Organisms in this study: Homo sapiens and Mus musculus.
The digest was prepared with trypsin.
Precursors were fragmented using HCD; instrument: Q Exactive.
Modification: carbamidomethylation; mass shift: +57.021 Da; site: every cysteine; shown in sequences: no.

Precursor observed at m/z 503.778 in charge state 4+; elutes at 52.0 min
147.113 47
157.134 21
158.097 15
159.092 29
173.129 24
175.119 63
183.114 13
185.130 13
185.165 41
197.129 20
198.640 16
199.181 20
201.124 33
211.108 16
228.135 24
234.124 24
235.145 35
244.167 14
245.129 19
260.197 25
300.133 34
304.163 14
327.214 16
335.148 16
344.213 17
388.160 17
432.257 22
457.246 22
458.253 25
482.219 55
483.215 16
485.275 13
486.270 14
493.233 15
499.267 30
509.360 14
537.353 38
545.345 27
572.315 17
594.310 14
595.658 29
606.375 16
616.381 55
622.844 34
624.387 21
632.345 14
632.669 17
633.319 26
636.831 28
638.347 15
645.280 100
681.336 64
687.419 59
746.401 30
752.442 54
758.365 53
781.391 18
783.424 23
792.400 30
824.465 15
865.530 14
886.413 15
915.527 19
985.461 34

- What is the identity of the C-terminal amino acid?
  That is arginine (R).

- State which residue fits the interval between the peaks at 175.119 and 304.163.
  The gap amounts to 129.044; the matching residue is glutamine (Q) with deamidation at residue mass 129.043.

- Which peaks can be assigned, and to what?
  175.12 = y1; 304.16 = y2; 432.26 = y3; 545.35 = y4; 616.38 = y5; 687.42 = y6; 344.21 = y6^2; 915.53 = y8; 595.66 = y16^3; 638.35 = y17^3; 228.14 = b2; 211.11 = b2-17

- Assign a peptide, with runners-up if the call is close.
  VQVERDGLAEDLAALKQ(deam)R (firm, 98%)

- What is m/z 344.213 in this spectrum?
  The peak at m/z 344.213 belongs to y6^2, i.e. the last 6 residues (AALKQR), charge 2+.

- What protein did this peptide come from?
  Peripherin (PRPH, P41219, Homo sapiens), residues 165 to 182; the same sequence is also encoded elsewhere (other genes: 1).